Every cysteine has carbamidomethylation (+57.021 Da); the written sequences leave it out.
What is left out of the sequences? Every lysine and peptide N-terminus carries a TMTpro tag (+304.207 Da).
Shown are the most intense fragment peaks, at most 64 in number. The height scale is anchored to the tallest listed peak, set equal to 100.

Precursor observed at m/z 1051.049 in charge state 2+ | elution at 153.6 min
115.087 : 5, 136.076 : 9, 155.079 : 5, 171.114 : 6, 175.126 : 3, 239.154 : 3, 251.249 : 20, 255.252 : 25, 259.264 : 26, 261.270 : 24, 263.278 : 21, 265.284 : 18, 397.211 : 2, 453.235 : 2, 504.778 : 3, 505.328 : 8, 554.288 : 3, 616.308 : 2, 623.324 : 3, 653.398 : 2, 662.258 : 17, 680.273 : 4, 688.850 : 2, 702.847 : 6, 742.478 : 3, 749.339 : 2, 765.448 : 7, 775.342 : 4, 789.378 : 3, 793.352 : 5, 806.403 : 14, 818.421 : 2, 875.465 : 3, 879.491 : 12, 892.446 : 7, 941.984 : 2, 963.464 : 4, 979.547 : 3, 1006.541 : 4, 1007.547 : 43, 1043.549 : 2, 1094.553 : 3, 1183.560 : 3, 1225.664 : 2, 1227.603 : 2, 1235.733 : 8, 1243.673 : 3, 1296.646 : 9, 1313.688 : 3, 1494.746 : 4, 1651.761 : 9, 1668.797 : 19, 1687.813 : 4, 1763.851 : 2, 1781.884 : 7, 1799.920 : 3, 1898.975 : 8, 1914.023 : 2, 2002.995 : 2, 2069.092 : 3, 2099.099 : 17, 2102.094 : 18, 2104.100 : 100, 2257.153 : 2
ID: SLPYNQPGTCYTLVAL (confidence 0.80); anything else (confidence 0.20)
Observed mass: 2100.083 Da
Identified fragments: 1094.553 -> y10, 505.328 -> b2 +SL, 765.448 -> b4 +PY, 879.491 -> b5 +N, 1007.547 -> b6 +Q, 1799.920 -> b13, 1898.975 -> b14 +V, 1668.797 -> b12-H2O, 1781.884 -> b13-H2O, 680.273 -> PGTCYT internal, 136.076 -> Imm-Y

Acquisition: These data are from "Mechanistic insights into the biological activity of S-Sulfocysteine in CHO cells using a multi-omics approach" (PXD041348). Organism of origin: Cricetulus griseus. Sample details: run type: fraction series; strain: CHO-K1 GS; material: cells; extract: tryptic peptides, high pH reversed-phase fraction; fraction: fraction 3. Digestion was done with trypsin. Measured on timsTOF Pro.